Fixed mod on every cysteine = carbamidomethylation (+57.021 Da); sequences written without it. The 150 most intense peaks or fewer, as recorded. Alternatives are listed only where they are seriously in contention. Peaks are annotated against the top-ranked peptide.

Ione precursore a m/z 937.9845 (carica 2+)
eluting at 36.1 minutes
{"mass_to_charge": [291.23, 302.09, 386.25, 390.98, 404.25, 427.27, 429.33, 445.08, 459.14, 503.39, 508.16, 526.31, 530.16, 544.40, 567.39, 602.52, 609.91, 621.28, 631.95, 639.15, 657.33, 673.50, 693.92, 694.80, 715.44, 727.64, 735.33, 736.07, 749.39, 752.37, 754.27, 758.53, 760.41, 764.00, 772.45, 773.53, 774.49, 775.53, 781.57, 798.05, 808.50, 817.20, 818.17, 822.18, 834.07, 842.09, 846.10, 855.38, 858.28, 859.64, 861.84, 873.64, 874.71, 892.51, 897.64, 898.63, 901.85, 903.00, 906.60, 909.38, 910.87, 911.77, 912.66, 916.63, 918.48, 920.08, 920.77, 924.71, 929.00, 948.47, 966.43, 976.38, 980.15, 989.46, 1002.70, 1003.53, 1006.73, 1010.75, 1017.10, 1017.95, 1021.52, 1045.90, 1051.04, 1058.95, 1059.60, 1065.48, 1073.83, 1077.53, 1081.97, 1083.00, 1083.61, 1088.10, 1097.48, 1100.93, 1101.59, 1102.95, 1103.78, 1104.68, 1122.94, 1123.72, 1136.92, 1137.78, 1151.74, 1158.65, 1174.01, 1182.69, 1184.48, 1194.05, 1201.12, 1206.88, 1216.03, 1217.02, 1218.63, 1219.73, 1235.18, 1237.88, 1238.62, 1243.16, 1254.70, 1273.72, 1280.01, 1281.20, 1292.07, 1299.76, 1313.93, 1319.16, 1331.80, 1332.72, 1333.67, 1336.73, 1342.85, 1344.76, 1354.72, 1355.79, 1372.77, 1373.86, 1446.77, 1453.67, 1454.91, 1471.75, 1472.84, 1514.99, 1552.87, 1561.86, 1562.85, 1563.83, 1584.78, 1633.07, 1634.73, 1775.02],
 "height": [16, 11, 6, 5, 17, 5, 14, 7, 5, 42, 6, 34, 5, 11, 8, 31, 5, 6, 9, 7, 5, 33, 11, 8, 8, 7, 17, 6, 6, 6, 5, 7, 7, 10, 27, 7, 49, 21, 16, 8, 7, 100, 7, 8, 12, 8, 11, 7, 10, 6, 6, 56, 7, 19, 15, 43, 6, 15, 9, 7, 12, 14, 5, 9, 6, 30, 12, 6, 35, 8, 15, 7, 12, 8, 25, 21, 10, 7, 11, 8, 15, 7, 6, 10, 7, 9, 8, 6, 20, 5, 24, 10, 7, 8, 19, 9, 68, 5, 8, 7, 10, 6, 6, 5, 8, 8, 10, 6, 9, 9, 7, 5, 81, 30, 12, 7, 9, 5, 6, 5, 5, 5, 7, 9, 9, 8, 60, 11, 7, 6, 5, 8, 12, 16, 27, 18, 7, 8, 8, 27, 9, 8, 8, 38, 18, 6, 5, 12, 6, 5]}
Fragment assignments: y3 +GSK at 291.23; y4 +L at 404.25; y5 +V at 503.39; y6 +V at 602.52; y7 +A at 673.50; y8 +T at 774.49; y9 +V at 873.64; y10 +E at 1002.70; y11 +T at 1103.78; y12 +D at 1218.63; y12^2 at 609.91; y13 +L at 1331.80; y14 +D at 1446.77; y15 +N[Deamidated] at 1561.86; y15^2 at 781.57; y16 +A at 1633.07; y16^2 at 817.20; b4 at 429.33; b5 +D at 544.40; b6 +L at 657.33; b7 +D at 772.45; b10 +TEV at 1101.59; b12 +TA at 1273.72; b13 +V at 1372.77; b14 +V at 1471.75; y4-H2O at 386.25; b5-H2O at 526.31; b8-H2O at 855.38; b10-H2O at 1083.61; b13-H2O at 1354.72; b13-NH3 at 1355.79; a13 at 1344.76; prec-H2O^2 at 929.00; b7 iso1 at 773.53; y8 iso1 at 775.53; y9 iso1 at 874.71; y10 iso1 at 1003.53; y11 iso1 at 1104.68; y12 iso1 at 1219.73; y13 iso1 at 1332.72; b13 iso1 at 1373.86; b14 iso1 at 1472.84; y15 iso1 at 1562.85
Proposed peptides:
  ELAN[Deamidated]DLDTEVTAVVLGSK | 98%
Monoisotopic mass: 1873.9521 Da
Error: +1.3 ppm
Explained intensity: 54%
Backbone bonds with an ion: 14 of 17
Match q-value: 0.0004
Protein: Electron transfer flavoprotein subunit alpha (B2M23_01170, A0A0U3GD27)
Organism: Eubacterium limosum
Precursor neutral mass: 1873.954 Da
Stretches of unproven order: E1-L2, G16-K18

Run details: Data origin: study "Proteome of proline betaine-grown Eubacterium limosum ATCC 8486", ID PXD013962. The analysed material came from Eubacterium limosum. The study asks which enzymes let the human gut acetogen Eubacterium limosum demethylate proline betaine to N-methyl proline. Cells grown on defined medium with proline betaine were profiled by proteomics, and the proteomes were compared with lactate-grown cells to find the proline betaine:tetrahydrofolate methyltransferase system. Sample details: strain: ATCC 8486; material: cells; medium: defined medium with 50 mM proline betaine; treatment: growth substrate proline betaine. Protease: trypsin. Source instrument: Orbitrap Fusion. Expect fragment mass errors of up to 0.5 m/z.